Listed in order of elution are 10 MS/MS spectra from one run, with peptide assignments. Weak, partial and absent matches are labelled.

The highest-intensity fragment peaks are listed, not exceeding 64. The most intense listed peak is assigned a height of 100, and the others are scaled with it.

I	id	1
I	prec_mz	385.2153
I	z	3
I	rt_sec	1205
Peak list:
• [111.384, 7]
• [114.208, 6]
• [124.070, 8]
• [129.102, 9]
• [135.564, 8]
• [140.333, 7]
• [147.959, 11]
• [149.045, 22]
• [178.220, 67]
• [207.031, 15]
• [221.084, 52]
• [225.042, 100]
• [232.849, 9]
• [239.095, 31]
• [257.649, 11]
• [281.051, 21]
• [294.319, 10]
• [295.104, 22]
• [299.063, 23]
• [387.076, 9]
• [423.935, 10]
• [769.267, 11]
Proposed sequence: no peptide assigned

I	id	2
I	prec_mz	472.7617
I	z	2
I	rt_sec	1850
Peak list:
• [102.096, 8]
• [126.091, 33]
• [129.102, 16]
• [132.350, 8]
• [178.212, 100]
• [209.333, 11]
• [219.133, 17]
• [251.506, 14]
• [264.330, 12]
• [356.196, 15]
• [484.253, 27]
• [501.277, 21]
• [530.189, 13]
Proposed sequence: KK(gg)GNSPIS
Confidence: very low, 35%
Close rivals: K(gg)KGNSPIS - very low, 15%; something else - low, 50%
Identified fragments under the best match:
* 219.133 = y2

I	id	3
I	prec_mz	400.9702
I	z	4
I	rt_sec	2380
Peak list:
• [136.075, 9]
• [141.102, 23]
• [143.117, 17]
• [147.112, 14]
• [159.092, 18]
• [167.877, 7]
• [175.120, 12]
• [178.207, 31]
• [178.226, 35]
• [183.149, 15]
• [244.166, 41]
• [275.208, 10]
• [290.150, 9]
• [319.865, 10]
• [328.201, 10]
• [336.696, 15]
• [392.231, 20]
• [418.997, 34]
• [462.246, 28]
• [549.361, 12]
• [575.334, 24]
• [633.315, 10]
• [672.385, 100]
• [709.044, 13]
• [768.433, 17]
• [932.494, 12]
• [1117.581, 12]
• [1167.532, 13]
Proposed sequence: not identified

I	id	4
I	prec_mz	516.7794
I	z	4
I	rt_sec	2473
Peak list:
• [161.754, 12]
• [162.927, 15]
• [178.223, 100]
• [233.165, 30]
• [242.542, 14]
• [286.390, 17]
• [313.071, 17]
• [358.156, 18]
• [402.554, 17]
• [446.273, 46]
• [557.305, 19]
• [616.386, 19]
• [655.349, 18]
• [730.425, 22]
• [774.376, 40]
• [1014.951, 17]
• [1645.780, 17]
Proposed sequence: TK(gg)ASVHTLSGHTNAVATVR
Confidence: low, 60%
Close rivals: something else - low, 40%
Identified fragments:
* 446.273 = y4
* 616.386 = y6
* 655.349 = y13-NH3++
* 730.425 = y7

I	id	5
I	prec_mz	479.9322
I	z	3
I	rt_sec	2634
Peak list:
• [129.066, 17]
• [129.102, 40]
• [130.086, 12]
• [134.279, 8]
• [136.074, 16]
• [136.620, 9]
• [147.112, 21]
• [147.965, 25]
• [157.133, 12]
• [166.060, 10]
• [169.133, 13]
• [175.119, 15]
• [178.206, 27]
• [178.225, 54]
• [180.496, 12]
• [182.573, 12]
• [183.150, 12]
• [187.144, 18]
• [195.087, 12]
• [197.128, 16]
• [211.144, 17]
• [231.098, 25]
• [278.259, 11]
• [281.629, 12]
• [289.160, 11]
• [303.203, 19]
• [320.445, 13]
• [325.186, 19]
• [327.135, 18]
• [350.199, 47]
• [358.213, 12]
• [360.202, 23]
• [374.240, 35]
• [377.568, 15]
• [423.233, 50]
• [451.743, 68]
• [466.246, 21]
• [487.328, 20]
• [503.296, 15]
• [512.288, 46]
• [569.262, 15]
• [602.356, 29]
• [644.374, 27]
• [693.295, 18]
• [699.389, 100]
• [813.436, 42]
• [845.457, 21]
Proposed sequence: unidentified

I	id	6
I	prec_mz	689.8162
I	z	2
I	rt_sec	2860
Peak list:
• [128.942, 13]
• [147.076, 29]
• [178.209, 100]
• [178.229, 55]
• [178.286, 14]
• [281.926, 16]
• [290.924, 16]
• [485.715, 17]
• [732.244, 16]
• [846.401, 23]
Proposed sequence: K(gg)QNDVFGEAEQ
Confidence: low, 50%
Close rivals: something else - low, 50%
Identified fragments:
* 147.076 = y1
* 846.401 = b6

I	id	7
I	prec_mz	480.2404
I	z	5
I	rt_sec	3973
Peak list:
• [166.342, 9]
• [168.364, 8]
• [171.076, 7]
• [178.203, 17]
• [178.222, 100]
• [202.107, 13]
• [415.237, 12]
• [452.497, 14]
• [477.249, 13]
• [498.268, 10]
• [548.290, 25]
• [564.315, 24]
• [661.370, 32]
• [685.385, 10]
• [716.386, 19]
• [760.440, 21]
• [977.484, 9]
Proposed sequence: unidentified

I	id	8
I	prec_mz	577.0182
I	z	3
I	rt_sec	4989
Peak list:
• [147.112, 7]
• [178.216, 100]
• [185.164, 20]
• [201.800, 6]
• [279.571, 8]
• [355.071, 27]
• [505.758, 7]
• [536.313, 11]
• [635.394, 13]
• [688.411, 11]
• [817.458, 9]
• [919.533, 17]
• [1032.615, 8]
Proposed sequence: VISGVLQLGNIVFK(gg)K
Confidence: fairly high, 90%
PTMs: a diglycine remnant of ubiquitin on K14
Theoretical neutral mass: 1728.0298 Da
Matched intensity: 31%
Bonds covered: 5 of 14
Residues the ladder does not order: V1-Q7, G9-I11, F13-K14
Identified fragments:
* 147.112 = y1
* 185.164 = a2
* 536.313 = y3
* 635.394 = y4
* 919.533 = y7
* 1032.615 = y8

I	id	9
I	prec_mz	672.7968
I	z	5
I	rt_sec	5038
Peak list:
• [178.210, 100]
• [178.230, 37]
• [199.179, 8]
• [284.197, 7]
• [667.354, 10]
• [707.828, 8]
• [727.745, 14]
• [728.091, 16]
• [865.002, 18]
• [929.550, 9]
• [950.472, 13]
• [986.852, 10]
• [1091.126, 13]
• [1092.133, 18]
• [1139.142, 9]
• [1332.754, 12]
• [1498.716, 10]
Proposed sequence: not identified

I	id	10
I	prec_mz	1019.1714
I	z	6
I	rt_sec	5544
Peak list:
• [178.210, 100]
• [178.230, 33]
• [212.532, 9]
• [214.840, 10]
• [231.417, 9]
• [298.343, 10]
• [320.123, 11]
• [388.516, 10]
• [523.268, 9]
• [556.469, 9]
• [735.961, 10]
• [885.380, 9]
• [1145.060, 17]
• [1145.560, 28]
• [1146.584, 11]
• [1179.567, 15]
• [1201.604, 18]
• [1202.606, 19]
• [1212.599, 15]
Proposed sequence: unidentified

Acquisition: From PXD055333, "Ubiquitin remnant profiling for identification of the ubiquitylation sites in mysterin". The sample was prepared from Homo sapiens. Proteins were subjected to digestion with trypsin. Instrument = Orbitrap Fusion Lumos; fragmentation = HCD.